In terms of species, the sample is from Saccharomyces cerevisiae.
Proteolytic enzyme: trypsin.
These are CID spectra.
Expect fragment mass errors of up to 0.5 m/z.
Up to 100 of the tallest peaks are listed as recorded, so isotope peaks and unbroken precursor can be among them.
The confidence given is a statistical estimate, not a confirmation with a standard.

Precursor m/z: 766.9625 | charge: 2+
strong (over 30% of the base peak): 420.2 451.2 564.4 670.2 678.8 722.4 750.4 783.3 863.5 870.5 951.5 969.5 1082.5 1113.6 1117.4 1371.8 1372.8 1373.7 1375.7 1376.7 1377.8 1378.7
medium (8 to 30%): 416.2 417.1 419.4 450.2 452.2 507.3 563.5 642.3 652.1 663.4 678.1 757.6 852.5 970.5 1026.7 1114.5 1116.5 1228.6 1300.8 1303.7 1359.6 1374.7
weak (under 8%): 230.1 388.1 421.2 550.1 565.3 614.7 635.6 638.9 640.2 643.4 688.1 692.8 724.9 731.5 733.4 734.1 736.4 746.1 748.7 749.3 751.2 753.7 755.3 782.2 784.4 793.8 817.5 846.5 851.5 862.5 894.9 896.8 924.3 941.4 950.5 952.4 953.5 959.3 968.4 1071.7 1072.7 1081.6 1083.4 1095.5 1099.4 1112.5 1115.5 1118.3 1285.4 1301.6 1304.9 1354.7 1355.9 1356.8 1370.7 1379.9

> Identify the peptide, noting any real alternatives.
1. [+304.2054]-DSYLSVIK[+304.2054] (0.99)

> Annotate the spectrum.
* 420.2 = b1
* 421.2 = b1 isotope
* 451.2 = y1
* 452.2 = y1 isotope
* 507.3 = b2
* 564.4 = y2
* 565.3 = y2 isotope
* 642.3 = a3
* 663.4 = y3
* 670.2 = b3
* 733.4 = y4-NH3
* 750.4 = y4
* 751.2 = y4 isotope
* 755.3 = a4
* 757.6 = precursor-H2O^2+
* 783.3 = b4
* 784.4 = b4 isotope
* 846.5 = y5-NH3
* 852.5 = b5-H2O
* 863.5 = y5
* 870.5 = b5
* 951.5 = b6-H2O
* 952.4 = b6-H2O isotope
* 969.5 = b6
* 970.5 = b6 isotope
* 1026.7 = y6
* 1082.5 = b7
* 1083.4 = b7 isotope
* 1113.6 = y7
* 1114.5 = y7 isotope

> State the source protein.
CTP synthase 1 (URA7, P28274), residues 317 to 324.

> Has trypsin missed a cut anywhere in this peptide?
Missed cleavages: none.